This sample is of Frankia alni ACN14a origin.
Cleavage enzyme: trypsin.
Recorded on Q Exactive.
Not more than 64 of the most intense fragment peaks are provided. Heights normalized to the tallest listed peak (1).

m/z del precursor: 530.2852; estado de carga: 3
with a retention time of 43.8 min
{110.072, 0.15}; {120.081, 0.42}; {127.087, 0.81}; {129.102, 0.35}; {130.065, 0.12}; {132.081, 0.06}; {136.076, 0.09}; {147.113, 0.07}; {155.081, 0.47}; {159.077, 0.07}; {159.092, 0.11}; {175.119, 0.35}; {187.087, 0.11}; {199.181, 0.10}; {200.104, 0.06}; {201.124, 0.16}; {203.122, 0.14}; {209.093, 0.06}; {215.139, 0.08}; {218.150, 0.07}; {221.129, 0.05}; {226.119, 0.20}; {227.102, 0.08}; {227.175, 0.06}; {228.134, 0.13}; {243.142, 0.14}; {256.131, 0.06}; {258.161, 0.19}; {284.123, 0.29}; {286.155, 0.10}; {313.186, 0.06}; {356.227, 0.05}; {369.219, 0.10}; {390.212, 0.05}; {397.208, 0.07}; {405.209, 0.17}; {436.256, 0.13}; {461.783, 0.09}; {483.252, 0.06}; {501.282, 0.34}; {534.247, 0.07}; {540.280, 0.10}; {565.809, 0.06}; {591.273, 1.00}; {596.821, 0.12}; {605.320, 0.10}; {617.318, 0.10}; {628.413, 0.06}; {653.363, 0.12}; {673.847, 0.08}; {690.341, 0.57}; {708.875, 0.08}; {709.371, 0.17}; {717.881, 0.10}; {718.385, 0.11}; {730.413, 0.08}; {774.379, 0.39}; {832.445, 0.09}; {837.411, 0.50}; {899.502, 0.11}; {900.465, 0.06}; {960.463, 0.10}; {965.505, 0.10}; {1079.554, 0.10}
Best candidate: GPELLNKFVGETER
Match confidence: 0.99
Alternatives: none found
Formula: C70H113N19O23
Calculated monoisotopic mass: 1587.8257 Da
Matched intensity: 62%
Protein match: Proteasome-associated ATPase (arc, Q0RLU1)
Residues: 325-338
Precursor neutral mass: 1587.834 Da
Residues the ladder does not order: G1-P2, T12-E13
Ions assigned: y5 (591.273); a2 (127.087); y6 (690.341); y7 (837.411); b2 (155.081); F immonium (120.081); y1 (175.119); b3 (284.123); y3 (405.209); y12-NH3^2 (709.371); int(LN) (228.134); y11^2 (653.363); y10^2 (596.821); b8 (899.502); y12^2 M+1 (718.385); y12^2 (717.881); y9 (1079.554); y8 (965.505); int(LL-CO) (199.181); y9^2 (540.280); y2-H2O (286.155); int(PE) (227.102); y12-H2O^2 (708.875); y4 (534.247); b4 (397.208); y8^2 (483.252); int(LL) (227.175); a3 (256.131); int(PE-H2O) (209.093); int(NKF) (390.212); int(LNK) (356.227)